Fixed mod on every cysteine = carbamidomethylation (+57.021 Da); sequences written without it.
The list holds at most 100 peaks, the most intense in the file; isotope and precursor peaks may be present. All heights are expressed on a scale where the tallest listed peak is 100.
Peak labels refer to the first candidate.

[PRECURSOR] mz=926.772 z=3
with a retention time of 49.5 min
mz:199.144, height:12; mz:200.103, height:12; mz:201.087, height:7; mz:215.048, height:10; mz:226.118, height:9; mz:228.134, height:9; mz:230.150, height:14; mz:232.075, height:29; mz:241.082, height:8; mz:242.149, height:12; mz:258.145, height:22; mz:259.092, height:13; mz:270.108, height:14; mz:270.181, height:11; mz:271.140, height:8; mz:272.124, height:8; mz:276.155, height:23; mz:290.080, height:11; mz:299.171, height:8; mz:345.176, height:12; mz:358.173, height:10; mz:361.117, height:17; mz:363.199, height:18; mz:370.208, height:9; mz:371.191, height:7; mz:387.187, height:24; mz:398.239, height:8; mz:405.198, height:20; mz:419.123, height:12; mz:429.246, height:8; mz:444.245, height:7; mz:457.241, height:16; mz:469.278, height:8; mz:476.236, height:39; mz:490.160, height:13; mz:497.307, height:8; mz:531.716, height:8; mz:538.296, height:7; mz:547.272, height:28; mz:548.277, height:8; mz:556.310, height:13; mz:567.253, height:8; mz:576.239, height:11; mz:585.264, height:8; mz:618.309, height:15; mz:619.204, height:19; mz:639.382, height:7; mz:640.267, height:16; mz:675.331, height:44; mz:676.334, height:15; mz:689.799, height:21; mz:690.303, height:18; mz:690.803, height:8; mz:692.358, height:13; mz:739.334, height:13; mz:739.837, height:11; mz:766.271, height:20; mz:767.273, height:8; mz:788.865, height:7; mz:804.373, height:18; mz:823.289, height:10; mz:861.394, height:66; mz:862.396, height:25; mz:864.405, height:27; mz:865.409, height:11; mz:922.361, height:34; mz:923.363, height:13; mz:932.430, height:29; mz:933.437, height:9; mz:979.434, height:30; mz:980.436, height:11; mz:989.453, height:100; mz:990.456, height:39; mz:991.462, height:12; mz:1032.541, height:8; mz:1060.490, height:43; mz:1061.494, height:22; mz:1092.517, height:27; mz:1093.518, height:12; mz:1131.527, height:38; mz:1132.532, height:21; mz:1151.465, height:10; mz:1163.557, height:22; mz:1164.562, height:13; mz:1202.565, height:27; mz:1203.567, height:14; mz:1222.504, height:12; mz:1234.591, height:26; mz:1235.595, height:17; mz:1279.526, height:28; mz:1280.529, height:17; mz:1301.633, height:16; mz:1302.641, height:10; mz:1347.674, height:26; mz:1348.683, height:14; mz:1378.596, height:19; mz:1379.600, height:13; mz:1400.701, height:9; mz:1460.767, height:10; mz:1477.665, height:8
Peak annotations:
276.155: y2
405.198: y3
476.236: y4
547.272: y5
618.309: y6
675.331: y7
804.373: y8
861.394: y9
932.430: y10
989.453: y11
1060.490: y12
1131.527: y13
1202.565: y14
1301.633: y15
1400.701: y16
232.075: b2
361.117: b3
490.160: b4
619.204: b5
766.271: b6
823.289: b7
922.361: b8
1151.465: b11
1222.504: b12
1279.526: b13
1378.596: b14
1477.665: b15
258.145: y2-H2O
387.187: y3-H2O
199.144: internal VV
200.103: internal AAG
201.087: internal AE
228.134: internal AGV
241.082: internal EE-H2O
242.149: internal VAA
259.092: internal EE
270.181: internal VVA
271.140: internal AAAG
272.124: internal AAE
290.080: internal CE
299.171: internal AAGV
419.123: internal CEE
548.277: y5 isotope
676.334: y7 isotope
767.273: b6 isotope
862.396: y9 isotope
923.363: b8 isotope
933.437: y10 isotope
990.456: y11 isotope
991.462: y11 2nd isotope
1061.494: y12 isotope
1132.532: y13 isotope
1203.567: y14 isotope
1280.529: b13 isotope
1302.641: y15 isotope
1379.600: b14 isotope
Sequences that fit:
1. ACEEEFGVSAAAGVVVAAAGAGEGAAAEEK: 99%
Mods: only the fixed ones
Molecular formula: C116H184N32O45S
Theoretical neutral mass: 2777.2814 Da
Explained intensity: 66%
Bonds covered: 25 of 29
Organism: Roseburia intestinalis
Precursor neutral mass: 2777.294 Da
Order not shown by the fragments: A1-C2, S9-A11, E29-K30

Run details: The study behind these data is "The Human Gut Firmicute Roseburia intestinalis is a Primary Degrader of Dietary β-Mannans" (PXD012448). The sample under study is from Roseburia intestinalis L1-82. Experimental condition: strain: L1-82; genome: PRJNA30005; medium: YCFA with 0.5% acetylated galactoglucomannan; time: mid-exponential phase. The protease here was trypsin. Run on Q Exactive, fragmented with HCD.